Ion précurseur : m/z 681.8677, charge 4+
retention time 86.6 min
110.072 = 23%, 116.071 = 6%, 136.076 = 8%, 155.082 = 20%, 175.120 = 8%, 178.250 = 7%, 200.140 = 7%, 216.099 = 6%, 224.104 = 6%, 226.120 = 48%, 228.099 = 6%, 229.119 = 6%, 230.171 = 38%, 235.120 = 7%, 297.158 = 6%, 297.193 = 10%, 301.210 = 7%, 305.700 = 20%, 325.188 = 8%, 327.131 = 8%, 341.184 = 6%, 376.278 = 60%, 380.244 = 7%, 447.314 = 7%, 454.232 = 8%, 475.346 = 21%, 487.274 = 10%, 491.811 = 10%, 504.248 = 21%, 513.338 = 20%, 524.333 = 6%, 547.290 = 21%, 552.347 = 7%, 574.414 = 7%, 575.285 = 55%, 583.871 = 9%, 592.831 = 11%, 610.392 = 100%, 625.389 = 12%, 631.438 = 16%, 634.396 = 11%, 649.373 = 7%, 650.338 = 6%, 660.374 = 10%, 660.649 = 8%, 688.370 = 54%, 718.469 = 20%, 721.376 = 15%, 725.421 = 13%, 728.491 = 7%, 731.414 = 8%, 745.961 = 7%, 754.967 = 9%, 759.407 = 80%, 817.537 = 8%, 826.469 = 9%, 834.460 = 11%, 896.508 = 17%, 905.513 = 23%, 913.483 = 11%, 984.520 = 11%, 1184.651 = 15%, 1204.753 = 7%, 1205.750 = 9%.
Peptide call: [+229.1629]-C[+57.0215]NAIAPGAVETNIGSTITDPHK[+229.1629] (secure)
PTMs: a TMT 6/10/11-plex tag on the N-terminus, carbamidomethylation on C1 and a TMT 6/10/11-plex tag on K22
Elemental formula: C111[13C]8H196N30[15N]2O38S
Error: +3.6 ppm
Bond coverage: 13 of 21
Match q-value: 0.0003
Species: Desulfitobacterium hafniense
Observed mass: 2723.442 Da
Stretches of unproven order: C1-N2, P6-G7, V9-N12, G14-I17
Ion assignments:
y3+ 610.392
b5+ 759.407
y1+ 376.278
b3+ 575.285
b4+ 688.370
int APG 226.120
intact tag 230.171
H immonium 110.072
b2+ 504.248
a3+ 547.290
y2+ 513.338
int PG 155.082
y3++ 305.700
y9+ 1184.651
y4+ 725.421
y9++ 592.831
b8+ 984.520
b7+ 913.483
a4+ 660.374
y5+ 826.469
a5+ 731.414
int PGAVE 454.232
int PGAV 325.188
y10++ 649.373
int PH 235.120
int APGA 297.158
int VE 229.119
int TN 216.099
Likely interfering peptide: [+229.1629]-AADYALIM[+15.9949]AQHNNAEVEIIHVR/4 at m/z 681.61, with y1+ 175.120, b3+ 487.274, y4+ 524.333, b4+ 650.338, b5+ 721.376, b6+ 834.460

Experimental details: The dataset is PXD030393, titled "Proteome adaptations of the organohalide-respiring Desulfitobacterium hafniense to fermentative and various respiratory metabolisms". Sample source (organism): Desulfitobacterium hafniense DCB-2. Conditions of this sample: strain: DCB-2; material: cells; extract: OFF-Gel peptide fraction; fraction: 05. The peptides result from digestion with trypsin. Measured on Orbitrap Fusion Lumos (HCD).